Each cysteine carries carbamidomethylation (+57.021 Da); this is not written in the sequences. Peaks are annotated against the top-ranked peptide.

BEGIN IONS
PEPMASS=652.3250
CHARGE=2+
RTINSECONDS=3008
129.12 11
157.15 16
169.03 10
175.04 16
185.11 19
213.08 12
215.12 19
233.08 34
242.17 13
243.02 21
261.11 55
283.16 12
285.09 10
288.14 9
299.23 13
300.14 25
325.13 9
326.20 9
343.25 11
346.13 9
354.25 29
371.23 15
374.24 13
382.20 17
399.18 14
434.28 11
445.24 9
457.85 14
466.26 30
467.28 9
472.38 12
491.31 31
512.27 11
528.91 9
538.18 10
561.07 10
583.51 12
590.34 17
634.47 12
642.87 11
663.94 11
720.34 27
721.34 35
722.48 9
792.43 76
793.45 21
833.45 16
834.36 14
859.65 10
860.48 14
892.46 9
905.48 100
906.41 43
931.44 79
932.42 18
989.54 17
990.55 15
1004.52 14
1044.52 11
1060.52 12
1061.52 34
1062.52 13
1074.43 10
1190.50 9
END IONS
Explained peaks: y1 (175.04), y4 (491.31), y5 (590.34), y6 (721.34), y7 (792.43), y8 (905.48), y9 (1004.52), y10 (1061.52), b3 (243.02), b4 (300.14), b5 (399.18), b6 (512.27), y1-18 (157.15), y10-17 (1044.52), b4-17 (283.16), b5-17 (382.20), a3 (215.12), a5 (371.23), y6 M+1 (722.48), y7 M+1 (793.45), y8 M+1 (906.41), y10 M+1 (1062.52)
Putative peptide: GGQGVIAMVSNDR (99%)
PTMs: none; Elemental formula: C52H90N18O19S; Monoisotopic mass: 1302.6350 Da; Mass error: +0.3 ppm; Matched intensity: 46%; Neutral mass: 1302.635 Da; Residues the ladder does not order: G1-Q3, S10-D12

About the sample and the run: Digest: trypsin. The instrument was Orbitrap Fusion, and the fragmentation method was HCD. Expect fragment mass errors of up to 0.5 m/z.